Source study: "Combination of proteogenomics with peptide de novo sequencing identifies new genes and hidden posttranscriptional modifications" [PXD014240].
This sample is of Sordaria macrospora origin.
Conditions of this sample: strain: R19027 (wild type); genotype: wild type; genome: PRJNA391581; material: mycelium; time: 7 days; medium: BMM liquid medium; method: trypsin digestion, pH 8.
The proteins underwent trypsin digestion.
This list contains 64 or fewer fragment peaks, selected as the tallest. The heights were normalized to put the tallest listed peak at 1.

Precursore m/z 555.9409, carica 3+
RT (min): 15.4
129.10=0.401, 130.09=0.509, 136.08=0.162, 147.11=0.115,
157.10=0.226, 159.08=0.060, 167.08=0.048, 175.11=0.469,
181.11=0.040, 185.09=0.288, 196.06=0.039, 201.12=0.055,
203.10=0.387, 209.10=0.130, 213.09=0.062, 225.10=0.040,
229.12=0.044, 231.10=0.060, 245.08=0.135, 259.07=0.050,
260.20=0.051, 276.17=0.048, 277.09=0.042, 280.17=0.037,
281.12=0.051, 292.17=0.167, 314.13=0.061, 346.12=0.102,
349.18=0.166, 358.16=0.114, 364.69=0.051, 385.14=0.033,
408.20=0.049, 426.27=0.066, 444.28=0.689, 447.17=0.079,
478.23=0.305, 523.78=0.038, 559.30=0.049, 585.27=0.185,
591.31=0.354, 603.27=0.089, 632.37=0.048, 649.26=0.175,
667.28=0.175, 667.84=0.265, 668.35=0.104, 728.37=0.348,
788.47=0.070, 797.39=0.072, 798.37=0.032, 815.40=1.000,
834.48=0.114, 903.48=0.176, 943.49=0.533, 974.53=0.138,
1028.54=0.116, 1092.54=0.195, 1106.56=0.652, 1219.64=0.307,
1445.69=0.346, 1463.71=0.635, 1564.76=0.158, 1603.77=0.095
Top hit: TTEDIYKSHLESSR [99%]
Chemical formula: C70H112N20O27; Monoisotopic mass: 1664.8006 Da; Precursor mass error: +0.2 ppm; Share of listed intensity explained: 63%; Backbone bonds with an ion: 11 of 13; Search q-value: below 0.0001; Source protein: 26S proteasome regulatory subunit RPN1 (SMACR_04798, A0A8S9A7L0); Protein's organism: Sordaria macrospora; Measured neutral mass: 1664.801 Da; Residues whose order the peaks leave open: S12-R14
Annotated peaks: 136.08: imm. Y | 175.11: a2 | 185.09: b2-H2O | 201.12: internal DI-CO | 203.10: b2 | 213.09: internal TE-H2O | 225.10: internal SH | 229.12: internal DI | 231.10: internal TE | 245.08: internal ED | 292.17: internal YK | 314.13: b3-H2O | 346.12: internal TED | 349.18: y3 | 358.16: internal EDI | 364.69: y6++ | 408.20: y7++ | 447.17: b4 | 478.23: y4 | 591.31: y5 | 667.84: y11++ | 728.37: y6 | 797.39: y7-H2O | 798.37: y7-NH3 | 815.40: y7 | 943.49: y8 | 1106.56: y9 | 1219.64: y10 | 1445.69: y12-H2O | 1463.71: y12 | 1564.76: y13
Probable second peptide in the scan: EM(ox)FKDPSLK (2+), giving 147.11: y1 | 260.20: y2 | 277.09: b2 | 444.28: y4 | 559.30: y5 | 667.28: b5 | 834.48: y7